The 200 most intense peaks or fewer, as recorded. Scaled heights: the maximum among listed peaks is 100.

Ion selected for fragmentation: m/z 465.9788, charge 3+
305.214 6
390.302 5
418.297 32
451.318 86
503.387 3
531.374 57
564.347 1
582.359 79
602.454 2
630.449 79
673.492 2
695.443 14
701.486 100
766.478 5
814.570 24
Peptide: [+304.2071]-LIVALMK[+304.2071]
Conf.: 90%
Lower-ranked matches: [+304.2071]-ILVAIMK[+304.2071] - 5%
Leucine and isoleucine cannot be told apart here.
Mods: a TMTpro tag on the N-terminus and a TMTpro tag on K7; Calculated mass: 1394.9180 Da; Mass error: -2.5 ppm; Cleavages seen: 5 of 6; Order not fixed by the main ion series: I2-V3
Assigned peaks for the leading candidate: {"701.49": "b4", "451.32": "y1", "582.36": "y2", "630.45": "b3", "418.30": "b1", "814.57": "b5", "695.44": "y3", "305.21": "tag ion", "766.48": "y4", "390.30": "a1", "503.39": "a2", "602.45": "a3", "673.49": "a4", "564.35": "y2-18"}

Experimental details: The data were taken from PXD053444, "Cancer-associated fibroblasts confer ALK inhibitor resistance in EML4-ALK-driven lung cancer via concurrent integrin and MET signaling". The origin of the sample is Homo sapiens. Recorded for this sample: run type: fraction series; extract: whole proteome (no phospho-enrichment); tmt channels: vehicle (DMSO) or ALK inhibitor (AL1), monoculture or coculture with fibroblasts, 4 replicates each; fraction: 16. Enzyme: trypsin. MS instrument: Q Exactive.